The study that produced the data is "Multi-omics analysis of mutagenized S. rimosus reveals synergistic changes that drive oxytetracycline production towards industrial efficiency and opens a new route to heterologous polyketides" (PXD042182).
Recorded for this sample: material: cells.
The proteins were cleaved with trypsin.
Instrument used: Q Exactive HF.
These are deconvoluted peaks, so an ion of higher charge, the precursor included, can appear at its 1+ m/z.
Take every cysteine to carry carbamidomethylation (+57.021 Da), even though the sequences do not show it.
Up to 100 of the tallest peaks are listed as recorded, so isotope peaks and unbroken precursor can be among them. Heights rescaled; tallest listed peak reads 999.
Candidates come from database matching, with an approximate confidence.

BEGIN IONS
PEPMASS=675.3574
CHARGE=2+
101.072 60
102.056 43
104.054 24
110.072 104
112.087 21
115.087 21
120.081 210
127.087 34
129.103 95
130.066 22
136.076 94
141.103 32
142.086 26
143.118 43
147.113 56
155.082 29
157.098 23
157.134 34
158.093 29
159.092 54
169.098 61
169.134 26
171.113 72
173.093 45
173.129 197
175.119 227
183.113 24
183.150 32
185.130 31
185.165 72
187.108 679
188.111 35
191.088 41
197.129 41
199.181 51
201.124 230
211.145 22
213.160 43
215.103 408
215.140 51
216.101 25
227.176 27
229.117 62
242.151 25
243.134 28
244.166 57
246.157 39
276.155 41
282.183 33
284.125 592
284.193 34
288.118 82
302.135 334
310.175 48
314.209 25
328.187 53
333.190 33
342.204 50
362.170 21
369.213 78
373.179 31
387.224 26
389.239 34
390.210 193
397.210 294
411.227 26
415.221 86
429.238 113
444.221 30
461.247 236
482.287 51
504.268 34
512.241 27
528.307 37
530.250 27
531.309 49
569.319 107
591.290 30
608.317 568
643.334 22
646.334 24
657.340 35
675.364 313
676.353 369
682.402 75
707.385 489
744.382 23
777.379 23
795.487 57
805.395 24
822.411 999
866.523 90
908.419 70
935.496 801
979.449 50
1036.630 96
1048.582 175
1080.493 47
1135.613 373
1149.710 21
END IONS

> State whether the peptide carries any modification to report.
No, there is none to report.

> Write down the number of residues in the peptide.
13 residues.

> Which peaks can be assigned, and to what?
R-NH3 immonium	112.087
F immonium	120.081
y1-NH3	158.093
internal SL-CO	173.129
y1	175.119
internal SL-H2O	183.113
a2	187.108
a2+i	188.111
internal LL-CO	199.181
internal SL	201.124
b2	215.103
internal LL	227.176
internal LD	229.117
y2	246.157
b3-H2O	284.125
b3	302.135
internal SLL	314.209
internal LDV	328.187
y3	333.190
internal LLD	342.204
internal DVF	362.170
a4	387.224
y4	390.210
b4-H2O	397.210
b4	415.221
internal SLLD	429.238
y5-NH3	444.221
y5	461.247
b5	528.307
y6-NH3	591.290
y6	608.317
b6	643.334
y7	707.385
y8	822.411
y9	935.496
y10	1048.582
y11	1135.613

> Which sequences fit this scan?
1. DVSLLDVFAGSAR	very strong, 99%